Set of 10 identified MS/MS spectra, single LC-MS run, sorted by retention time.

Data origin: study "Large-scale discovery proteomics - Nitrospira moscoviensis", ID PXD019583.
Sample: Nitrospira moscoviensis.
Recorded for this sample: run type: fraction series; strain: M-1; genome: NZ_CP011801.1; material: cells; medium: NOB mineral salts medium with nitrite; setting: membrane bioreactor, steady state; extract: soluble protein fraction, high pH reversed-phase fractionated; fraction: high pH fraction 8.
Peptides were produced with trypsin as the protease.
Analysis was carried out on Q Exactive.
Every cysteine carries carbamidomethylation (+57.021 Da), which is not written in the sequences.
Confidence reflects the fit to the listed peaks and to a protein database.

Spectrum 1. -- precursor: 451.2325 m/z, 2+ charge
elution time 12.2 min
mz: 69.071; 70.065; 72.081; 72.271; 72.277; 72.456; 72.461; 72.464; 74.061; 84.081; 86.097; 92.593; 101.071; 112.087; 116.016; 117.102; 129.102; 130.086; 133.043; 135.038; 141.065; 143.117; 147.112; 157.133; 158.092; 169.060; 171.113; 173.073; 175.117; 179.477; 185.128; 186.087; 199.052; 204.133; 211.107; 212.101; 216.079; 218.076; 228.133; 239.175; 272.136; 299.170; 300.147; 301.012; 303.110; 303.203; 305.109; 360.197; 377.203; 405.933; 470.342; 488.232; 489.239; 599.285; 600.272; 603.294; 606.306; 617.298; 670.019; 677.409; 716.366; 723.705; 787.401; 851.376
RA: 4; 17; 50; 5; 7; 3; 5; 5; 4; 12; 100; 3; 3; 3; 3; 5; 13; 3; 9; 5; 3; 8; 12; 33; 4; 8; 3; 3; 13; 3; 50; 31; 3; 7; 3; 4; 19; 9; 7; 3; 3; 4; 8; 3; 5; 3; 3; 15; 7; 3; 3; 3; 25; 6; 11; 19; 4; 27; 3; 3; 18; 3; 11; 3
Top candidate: ANLPETEK
How sure: 90%
Could also be: none found
From protein: Uncharacterized protein (NITMOv2_0971, A0A0K2G8Y3)
Species: Nitrospira moscoviensis
Order not fixed by the main ion series: A1-N2, P4-E5, T6-E7
Labelled peaks: 147.11 (y1), 377.20 (y3), 603.29 (y5), 186.09 (b2), 299.17 (b3), 129.10 (y1-H2O), 130.09 (y1-NH3), 488.23 (y4-H2O), 169.06 (b2-NH3), 158.09 (a2), 70.07 (immonium P), 74.06 (immonium T), 84.08 (immonium K-NH3), 86.10 (immonium L/I)
Probably co-isolated: IAVQEANR, charge 2, m/z 450.75; its peaks: 175.12 (y1), 185.13 (b2), 360.20 (y3), 489.24 (y4), 617.30 (y5), 716.37 (y6), 787.40 (y7)

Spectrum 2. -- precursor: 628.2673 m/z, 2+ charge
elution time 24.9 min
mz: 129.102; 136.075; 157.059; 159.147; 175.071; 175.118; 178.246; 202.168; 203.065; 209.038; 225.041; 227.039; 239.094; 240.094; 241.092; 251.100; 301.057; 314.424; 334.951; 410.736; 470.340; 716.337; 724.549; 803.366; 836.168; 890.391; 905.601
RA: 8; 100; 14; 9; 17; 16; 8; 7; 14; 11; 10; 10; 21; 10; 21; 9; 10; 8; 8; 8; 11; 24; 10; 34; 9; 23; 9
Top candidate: SDYSSFEHQR
How sure: 90%
Could also be: none found
From protein: Zinc transporter ZitB (zitB, A0A0K2GFU5)
Species: Nitrospira moscoviensis
Order not fixed by the main ion series: S1-D2, Y3-S4, F6-Q9
Labelled peaks: 175.12 (y1), 716.34 (y5), 803.37 (y6), 203.07 (b2), 175.07 (a2), 251.10 (int. YS), 136.08 (immonium Y)

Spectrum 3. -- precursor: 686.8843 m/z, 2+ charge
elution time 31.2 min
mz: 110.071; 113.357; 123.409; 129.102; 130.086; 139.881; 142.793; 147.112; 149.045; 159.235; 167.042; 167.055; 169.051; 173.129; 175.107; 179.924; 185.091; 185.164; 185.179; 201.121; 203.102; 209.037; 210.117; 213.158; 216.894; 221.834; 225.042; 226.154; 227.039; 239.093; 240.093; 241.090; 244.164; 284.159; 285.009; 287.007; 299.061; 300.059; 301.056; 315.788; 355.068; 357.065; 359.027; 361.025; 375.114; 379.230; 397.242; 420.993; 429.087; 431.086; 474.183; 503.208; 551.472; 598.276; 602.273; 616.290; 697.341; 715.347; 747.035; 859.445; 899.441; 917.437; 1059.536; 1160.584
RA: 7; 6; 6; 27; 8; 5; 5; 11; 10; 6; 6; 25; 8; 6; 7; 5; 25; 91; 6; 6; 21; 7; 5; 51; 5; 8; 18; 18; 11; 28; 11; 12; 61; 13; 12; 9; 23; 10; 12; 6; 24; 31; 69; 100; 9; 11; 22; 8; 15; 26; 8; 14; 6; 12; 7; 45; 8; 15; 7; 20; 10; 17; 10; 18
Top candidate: VITTVGSDDKIPK
How sure: 90%
Could also be: none found
From protein: Putative NAD-dependent alcohol dehydrogenase (NITMOv2_1733, A0A0K2GB28)
Species: Nitrospira moscoviensis
Order not fixed by the main ion series: V1-I2, T3-V5, G6-I11
Labelled peaks: 147.11 (y1), 244.16 (y2), 859.45 (y8), 213.16 (b2), 129.10 (y1-H2O), 130.09 (y1-NH3), 226.15 (y2-H2O), 397.24 (b4-H2O), 185.16 (a2), 375.11 (int. GSDD)

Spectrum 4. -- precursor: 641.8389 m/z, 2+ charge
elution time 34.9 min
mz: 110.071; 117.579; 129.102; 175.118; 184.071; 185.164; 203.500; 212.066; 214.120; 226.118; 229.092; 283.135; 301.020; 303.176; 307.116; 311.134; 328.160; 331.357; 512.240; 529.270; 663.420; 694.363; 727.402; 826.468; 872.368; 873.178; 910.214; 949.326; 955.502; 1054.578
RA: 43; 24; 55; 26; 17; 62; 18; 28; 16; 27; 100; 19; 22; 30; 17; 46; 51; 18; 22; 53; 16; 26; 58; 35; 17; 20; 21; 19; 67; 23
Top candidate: NNVEVVVPEQR
How sure: 99%
Could also be: none found
From protein: Putative Fe-S oxidoreductase (NITMOv2_4340, A0A0K2GIF4)
Species: Nitrospira moscoviensis
Order not fixed by the main ion series: P8-E9
Labelled peaks: 175.12 (y1), 303.18 (y2), 529.27 (y4), 727.40 (y6), 826.47 (y7), 1054.58 (y9), 229.09 (b2), 328.16 (b3), 512.24 (y4-NH3), 212.07 (b2-NH3), 311.13 (b3-NH3)

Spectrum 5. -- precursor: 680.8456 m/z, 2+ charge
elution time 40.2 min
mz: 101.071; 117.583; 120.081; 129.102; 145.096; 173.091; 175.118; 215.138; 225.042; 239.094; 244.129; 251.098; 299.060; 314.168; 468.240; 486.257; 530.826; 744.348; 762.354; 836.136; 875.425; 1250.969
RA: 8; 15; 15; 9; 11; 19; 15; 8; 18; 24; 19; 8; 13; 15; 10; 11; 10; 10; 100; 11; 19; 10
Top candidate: TAAELLPAGTTCR
How sure: 90%
Could also be: none found
From protein: Isoleucine--tRNA ligase (ileS, A0A0K2G8W7)
Species: Nitrospira moscoviensis
Order not fixed by the main ion series: T1-A2, E4-L5, P7-C12
Labelled peaks: 175.12 (y1), 762.35 (y7), 173.09 (b2), 244.13 (b3), 486.26 (b5), 744.35 (y7-H2O), 468.24 (b5-H2O), 145.10 (a2), 314.17 (int. AEL)

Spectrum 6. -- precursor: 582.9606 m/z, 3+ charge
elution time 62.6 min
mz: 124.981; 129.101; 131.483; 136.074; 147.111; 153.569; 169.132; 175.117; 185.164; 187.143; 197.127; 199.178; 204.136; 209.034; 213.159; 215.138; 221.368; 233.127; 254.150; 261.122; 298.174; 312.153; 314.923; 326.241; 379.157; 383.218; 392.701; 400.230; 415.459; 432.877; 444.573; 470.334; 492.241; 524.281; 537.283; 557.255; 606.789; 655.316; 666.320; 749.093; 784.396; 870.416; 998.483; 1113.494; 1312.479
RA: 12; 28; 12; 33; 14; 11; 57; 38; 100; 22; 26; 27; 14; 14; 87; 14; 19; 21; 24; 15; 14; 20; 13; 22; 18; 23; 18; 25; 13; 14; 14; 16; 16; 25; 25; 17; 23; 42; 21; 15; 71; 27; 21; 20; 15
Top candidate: ITNYIQTEPYYSVR
How sure: 90%
Could also be: none found
From protein: Lon protease (lon, A0A0K2GGH6)
Species: Nitrospira moscoviensis
Order not fixed by the main ion series: I1-T2, N3-Y4, I5-E8, P9-Y10, Y11-V13
Labelled peaks: 175.12 (y1), 524.28 (y4), 784.40 (y6), 392.70 (y6²⁺), 215.14 (b2), 492.24 (b4), 197.13 (b2-H2O), 312.15 (b3-NH3), 187.14 (a2), 379.16 (int. TNY), 136.07 (immonium Y)
Probably co-isolated: LVILPVDQGFEHGPAR, charge 3, m/z 583.32; its peaks: 213.16 (b2), 326.24 (b3), 400.23 (y4), 537.28 (y5), 870.42 (y8), 1113.49 (y10)

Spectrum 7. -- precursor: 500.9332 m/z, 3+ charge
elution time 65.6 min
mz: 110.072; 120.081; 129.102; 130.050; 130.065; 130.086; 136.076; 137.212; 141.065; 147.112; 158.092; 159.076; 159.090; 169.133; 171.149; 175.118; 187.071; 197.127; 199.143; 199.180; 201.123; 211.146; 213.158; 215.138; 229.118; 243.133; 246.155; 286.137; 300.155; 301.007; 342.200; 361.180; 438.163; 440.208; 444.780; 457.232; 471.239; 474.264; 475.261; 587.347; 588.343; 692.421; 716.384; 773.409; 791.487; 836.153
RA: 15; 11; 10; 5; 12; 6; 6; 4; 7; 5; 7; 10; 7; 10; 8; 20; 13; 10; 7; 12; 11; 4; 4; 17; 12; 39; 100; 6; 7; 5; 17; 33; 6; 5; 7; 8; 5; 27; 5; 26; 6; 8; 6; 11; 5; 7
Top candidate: IEVVEGTGELLDAR
How sure: 99%
Could also be: none found
From protein: Dihydrolipoyl dehydrogenase (lpd, A0A0K2GBB3)
Species: Nitrospira moscoviensis
Order not fixed by the main ion series: I1-E2, V4-T7
Labelled peaks: 175.12 (y1), 246.16 (y2), 361.18 (y3), 474.26 (y4), 587.35 (y5), 716.38 (y6), 773.41 (y7), 243.13 (b2), 342.20 (b3), 158.09 (y1-NH3), 457.23 (y4-NH3), 215.14 (a2), 141.07 (int. GT-H2O), 159.08 (int. GT), 171.15 (int. VV-CO), 187.07 (int. EG), 199.14 (int. VV), 201.12 (int. EV-CO), 229.12 (int. EV), 286.14 (int. VEG), 300.16 (int. GEL), 471.24 (int. ELLD)

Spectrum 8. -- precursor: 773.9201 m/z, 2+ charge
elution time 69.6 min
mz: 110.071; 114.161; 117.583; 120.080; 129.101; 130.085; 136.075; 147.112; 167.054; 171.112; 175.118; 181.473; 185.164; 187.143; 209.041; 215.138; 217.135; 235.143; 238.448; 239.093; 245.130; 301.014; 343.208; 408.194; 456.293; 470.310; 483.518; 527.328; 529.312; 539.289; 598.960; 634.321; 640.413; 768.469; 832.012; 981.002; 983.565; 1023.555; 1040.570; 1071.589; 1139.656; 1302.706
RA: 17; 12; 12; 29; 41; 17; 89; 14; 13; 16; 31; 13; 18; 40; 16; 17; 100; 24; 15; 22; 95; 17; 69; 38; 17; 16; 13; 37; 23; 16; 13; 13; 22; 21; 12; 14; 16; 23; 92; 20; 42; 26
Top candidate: MLYVGNTQIALPAR
How sure: 99%
Could also be: none found
From protein: Methyltransferase FkbM domain-containing protein (NITMOv2_3503, A0A0K2GG09)
Species: Nitrospira moscoviensis
Order not fixed by the main ion series: M1-L2, N6-T7, P12-A13
Labelled peaks: 175.12 (y1), 343.21 (y3), 456.29 (y4), 527.33 (y5), 640.41 (y6), 768.47 (y7), 983.57 (y9), 1040.57 (y10), 1139.66 (y11), 1302.71 (y12), 245.13 (b2), 408.19 (b3), 1023.56 (y10-NH3), 217.14 (a2), 136.08 (immonium Y)

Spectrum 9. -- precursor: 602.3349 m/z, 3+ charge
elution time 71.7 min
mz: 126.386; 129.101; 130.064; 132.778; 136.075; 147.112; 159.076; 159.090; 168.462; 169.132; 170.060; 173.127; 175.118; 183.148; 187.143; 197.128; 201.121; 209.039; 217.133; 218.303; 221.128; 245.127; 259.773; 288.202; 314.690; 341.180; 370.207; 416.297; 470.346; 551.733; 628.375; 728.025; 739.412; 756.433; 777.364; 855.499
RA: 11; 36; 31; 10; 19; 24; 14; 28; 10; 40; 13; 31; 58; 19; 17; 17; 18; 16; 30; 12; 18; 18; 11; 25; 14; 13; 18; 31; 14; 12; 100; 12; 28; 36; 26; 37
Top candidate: FPVTFSGTLVQPDKLR
How sure: 90%
Could also be: none found
From protein: PilZ domain-containing protein (NITMOv2_2316, A0A0K2GCP4)
Species: Nitrospira moscoviensis
Order not fixed by the main ion series: F1-P2, V3-L9, P12-D13
Labelled peaks: 175.12 (y1), 288.20 (y2), 416.30 (y3), 628.38 (y5), 314.69 (y5²⁺), 756.43 (y6), 855.50 (y7), 245.13 (b2), 739.41 (y6-NH3), 370.21 (y6-NH3²⁺), 217.13 (a2), 159.08 (int. GT), 169.13 (int. PV-CO), 173.13 (int. VT-CO), 197.13 (int. PV), 201.12 (int. VT), 341.18 (int. PDK)

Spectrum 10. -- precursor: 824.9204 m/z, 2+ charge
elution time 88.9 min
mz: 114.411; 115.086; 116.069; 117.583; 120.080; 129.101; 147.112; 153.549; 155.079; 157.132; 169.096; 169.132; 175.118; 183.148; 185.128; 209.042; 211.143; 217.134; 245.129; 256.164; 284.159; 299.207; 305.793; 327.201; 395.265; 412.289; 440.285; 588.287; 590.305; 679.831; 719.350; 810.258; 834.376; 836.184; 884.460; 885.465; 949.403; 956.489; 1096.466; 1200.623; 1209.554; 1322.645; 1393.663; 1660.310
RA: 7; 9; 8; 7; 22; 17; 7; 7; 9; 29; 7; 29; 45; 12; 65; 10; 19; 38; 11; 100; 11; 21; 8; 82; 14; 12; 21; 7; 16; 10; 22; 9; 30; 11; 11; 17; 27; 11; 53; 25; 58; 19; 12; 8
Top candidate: ALAAILFDDEANMVR
How sure: 99%
Could also be: none found
From protein: Chaperone protein ClpB (clpB, A0A0K2GCG7)
Species: Nitrospira moscoviensis
Order not fixed by the main ion series: A1-L2, A11-V14
Labelled peaks: 175.12 (y1), 590.31 (y5), 719.35 (y6), 834.38 (y7), 949.40 (y8), 1096.47 (y9), 1209.55 (y10), 1322.65 (y11), 1393.66 (y12), 185.13 (b2), 256.16 (b3), 327.20 (b4), 440.29 (b5), 157.13 (a2), 299.21 (a4), 412.29 (a5), 120.08 (immonium F)